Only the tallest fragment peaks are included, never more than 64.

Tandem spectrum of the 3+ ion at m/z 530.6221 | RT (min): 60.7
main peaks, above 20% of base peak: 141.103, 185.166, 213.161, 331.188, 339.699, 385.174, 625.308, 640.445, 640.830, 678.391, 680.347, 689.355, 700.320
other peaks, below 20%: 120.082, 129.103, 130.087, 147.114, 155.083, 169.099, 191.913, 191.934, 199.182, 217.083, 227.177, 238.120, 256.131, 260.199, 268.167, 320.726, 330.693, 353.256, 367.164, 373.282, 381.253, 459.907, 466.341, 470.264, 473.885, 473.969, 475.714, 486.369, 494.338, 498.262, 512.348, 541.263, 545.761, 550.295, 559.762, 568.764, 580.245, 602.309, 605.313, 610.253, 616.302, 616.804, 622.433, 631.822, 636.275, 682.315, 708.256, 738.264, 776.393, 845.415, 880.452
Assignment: VLPASELSDPGLLLK, carrying a calcium ion in place of two protons (+37.947 Da) at an undetermined site, 0.90
Organism: Homo sapiens
Neutral mass: 1588.844 Da
Fragment ions: 185.17 = a2+, 640.45 = y6+, 689.36 = y13++, 680.35 = y13-H2O++, 213.16 = b2+, 141.10 = int. PA-CO, 385.17 = int. PASE, 640.83 = y12++, 486.37 = y4+, 169.10 = int. PA, 129.10 = y1-H2O+, 268.17 = int. PGL, 459.91 = y13+++, 260.20 = y2+, 381.25 = b4+, 147.11 = y1+, 256.13 = int. PAS, 605.31 = y11++, 130.09 = y1-NH3+, 631.82 = y12-H2O++, 494.34 = int. PGLLL, 498.26 = int. PASEL, 227.18 = int. LL, 373.28 = y3+, 353.26 = a4+, 199.18 = int. LL-CO, 217.08 = int. SE, 155.08 = int. PG, 320.73 = y6++, 238.12 = int. PAS-H2O, 776.39 = y7-NH3+, 880.45 = y8+

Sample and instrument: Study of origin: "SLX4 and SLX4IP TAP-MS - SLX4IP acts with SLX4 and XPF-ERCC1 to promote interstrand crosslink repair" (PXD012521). Taxonomy: Homo sapiens. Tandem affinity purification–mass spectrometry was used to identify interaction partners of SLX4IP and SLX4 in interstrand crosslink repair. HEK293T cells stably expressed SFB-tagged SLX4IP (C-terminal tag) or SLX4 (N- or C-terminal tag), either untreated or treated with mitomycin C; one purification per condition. Sample conditions: strain: HEK293T; material: cells; genotype: stable expression of C-terminal SFB-tagged SLX4IP; treatment: untreated; extract: tandem affinity purification (streptavidin and S-protein beads). Protein digestion was performed with trypsin. Precursors were fragmented using HCD; instrument: Q Exactive.